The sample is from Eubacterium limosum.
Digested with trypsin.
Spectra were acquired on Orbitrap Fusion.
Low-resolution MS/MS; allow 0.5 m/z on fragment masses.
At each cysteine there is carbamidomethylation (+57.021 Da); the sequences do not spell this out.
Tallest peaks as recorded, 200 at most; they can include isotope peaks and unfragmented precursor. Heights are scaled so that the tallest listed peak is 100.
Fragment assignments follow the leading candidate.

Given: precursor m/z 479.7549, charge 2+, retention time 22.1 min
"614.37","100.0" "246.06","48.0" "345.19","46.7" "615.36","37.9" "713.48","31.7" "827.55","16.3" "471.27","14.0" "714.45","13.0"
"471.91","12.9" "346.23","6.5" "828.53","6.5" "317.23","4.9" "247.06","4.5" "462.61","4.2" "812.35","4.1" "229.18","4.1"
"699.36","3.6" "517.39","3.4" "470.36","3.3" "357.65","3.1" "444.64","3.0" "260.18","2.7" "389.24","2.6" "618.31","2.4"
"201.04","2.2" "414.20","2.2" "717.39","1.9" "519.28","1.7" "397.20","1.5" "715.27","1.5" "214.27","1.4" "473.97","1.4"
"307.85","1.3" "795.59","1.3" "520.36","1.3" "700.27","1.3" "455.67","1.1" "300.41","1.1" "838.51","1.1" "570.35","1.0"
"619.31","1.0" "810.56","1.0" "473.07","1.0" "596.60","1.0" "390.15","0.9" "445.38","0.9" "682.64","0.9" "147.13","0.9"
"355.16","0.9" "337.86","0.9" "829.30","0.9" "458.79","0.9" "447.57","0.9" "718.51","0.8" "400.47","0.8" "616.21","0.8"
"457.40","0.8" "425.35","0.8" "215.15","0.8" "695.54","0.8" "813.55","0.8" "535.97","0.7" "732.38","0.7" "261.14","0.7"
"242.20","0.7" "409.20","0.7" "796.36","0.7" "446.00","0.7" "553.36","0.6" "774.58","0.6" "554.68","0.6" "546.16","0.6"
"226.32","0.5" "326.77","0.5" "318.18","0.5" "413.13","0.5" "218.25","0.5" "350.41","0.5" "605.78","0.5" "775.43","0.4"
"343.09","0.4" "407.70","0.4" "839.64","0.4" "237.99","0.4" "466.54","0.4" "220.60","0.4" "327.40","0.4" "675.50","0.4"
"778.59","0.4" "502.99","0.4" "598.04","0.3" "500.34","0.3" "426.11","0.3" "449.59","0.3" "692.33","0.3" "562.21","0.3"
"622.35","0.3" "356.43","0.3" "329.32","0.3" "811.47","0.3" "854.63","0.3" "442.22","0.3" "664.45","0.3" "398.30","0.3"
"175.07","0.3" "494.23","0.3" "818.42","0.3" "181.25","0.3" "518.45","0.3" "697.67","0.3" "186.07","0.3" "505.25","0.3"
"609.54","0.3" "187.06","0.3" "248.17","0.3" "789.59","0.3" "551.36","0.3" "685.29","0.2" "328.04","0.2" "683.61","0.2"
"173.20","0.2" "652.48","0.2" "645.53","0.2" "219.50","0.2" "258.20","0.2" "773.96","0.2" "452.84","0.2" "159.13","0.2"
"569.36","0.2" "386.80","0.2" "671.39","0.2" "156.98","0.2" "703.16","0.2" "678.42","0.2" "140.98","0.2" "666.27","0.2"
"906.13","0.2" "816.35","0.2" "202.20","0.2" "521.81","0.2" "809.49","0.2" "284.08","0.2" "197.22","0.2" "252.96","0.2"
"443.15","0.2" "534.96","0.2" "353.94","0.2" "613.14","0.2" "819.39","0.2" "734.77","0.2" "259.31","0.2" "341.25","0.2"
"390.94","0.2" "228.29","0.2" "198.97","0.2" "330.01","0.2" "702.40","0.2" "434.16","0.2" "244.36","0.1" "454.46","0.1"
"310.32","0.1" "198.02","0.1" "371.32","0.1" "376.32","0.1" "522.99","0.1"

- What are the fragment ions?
  y2 (260.18), y3 (389.24), y4 (517.39), y5 (614.37), y6 (713.48), y7 (827.55), b2 (246.06), b3 (345.19), b6 (699.36), b7 (812.35), b2-NH3 (229.18), a3 (317.23), y3 isotope (390.15), y4 isotope (518.45), y5 isotope (615.36), b6 isotope (700.27), y6 isotope (714.45), y7 isotope (828.53)

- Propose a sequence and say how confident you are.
  MNVPQELK
Confidence: high, 99%